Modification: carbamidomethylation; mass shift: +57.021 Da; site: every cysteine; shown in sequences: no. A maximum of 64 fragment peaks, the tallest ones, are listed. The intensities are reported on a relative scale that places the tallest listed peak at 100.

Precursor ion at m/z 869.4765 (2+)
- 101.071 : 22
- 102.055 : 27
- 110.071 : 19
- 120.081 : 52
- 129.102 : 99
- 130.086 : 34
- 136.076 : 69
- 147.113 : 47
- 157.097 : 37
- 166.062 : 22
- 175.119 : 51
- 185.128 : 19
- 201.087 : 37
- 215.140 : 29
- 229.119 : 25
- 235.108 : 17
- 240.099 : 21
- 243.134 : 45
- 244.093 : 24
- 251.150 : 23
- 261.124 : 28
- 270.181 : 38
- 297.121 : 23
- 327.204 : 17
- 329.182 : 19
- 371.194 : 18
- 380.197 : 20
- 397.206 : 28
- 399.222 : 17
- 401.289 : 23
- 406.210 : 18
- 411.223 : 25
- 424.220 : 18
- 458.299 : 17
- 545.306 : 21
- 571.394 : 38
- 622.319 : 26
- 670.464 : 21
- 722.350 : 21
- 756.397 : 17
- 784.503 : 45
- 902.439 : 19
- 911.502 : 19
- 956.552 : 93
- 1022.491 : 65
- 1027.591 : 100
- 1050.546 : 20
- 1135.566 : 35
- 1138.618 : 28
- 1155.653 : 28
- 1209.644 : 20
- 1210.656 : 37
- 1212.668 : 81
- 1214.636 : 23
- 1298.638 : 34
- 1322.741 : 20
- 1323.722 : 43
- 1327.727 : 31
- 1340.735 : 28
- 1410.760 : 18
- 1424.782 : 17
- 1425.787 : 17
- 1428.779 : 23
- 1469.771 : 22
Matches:
1) [Acetyl]-ILEQGQAGDNVGLLLR | near certain
Mods: acetylation on the N-terminus; Theoretical neutral mass: 1736.9421 Da; Explained intensity: 34%; Order not fixed by the main ion series: I1-L2, G8-D9, G12-L13
Peaks accounted for:
| m/z | ion |
|---|---|
| 101.071 | Q immonium |
| 102.055 | E immonium |
| 175.119 | y1 |
| 244.093 | AGD internal |
| 270.181 | VGL internal |
| 371.194 | LEQ internal |
| 401.289 | y3 |
| 571.394 | y5 |
| 670.464 | y6 |
| 784.503 | y7 |
| 956.552 | y9 |
| 1027.591 | y10 |
| 1138.618 | y11-17 |
| 1155.653 | y11 |
| 1212.668 | y12 |
| 1340.735 | y13 |
| 1469.771 | y14 |

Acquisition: The biological source of the sample is Borreliella burgdorferi. Conditions of this sample: run type: fraction series; strain: B31-5A4; extract: total proteome, high pH reversed-phase fractionation; fraction: fraction 3.